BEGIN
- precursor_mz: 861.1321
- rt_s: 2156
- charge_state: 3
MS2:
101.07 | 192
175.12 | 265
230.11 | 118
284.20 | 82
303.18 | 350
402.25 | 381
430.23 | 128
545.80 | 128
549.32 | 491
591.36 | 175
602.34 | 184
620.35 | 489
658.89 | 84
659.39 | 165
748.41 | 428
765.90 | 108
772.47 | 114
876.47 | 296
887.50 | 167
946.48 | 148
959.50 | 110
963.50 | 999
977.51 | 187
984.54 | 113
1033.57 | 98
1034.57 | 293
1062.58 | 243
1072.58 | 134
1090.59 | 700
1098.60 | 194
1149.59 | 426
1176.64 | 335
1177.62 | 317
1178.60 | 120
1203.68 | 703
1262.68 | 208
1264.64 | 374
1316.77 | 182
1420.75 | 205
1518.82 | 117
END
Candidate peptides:
* GIIVAHPDSSLLLSDVSQQAFVQR via the M+1 peak (90%)
PTMs: none; Formula: C114H186N32O36; Theoretical neutral mass: 2579.3708 Da; Bond coverage: 15 of 23; Observed mass: 2580.374 Da (M+1 peak); Order taken from the database: G1-I3, V4-H6, P7-S10, S14-D15
Marked peaks:
imm. Q: 101.07
y1: 175.12
b3: 284.20
y2: 303.18
y3: 402.25
b11++: 545.80
y4: 549.32
b6: 591.36
b12++: 602.34
y5: 620.35
b13++: 658.89
b13++ isotope: 659.39
y6: 748.41
y7: 876.47
y8-NH3: 946.48
b10-H2O: 959.50
y8: 963.50
b10: 977.51
y9: 1062.58
b11-H2O: 1072.58
b11: 1090.59
b12: 1203.68
y11: 1264.64
b13: 1316.77
b15: 1518.82

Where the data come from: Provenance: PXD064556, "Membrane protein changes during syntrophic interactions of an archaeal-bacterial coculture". Organisms in this study: Nitratidesulfovibrio vulgaris str. Hildenborough and Methanococcus maripaludis S2. Stationary-phase cells pelleted, washed, sonicated in Tris; 100 µg protein reduced, alkylated and trypsin-digested by protein aggregation capture; peptides analysed by EASY nanoLC1000 with Orbitrap Exploris 480 MS/MS, label-free. Experimental condition: material: whole cells; medium: CCMA medium, anaerobic, 37 °C; time: stationary phase. Proteins were cut into peptides with trypsin. Mass spectrometer: Orbitrap Exploris 480. Fragmentation method: HCD.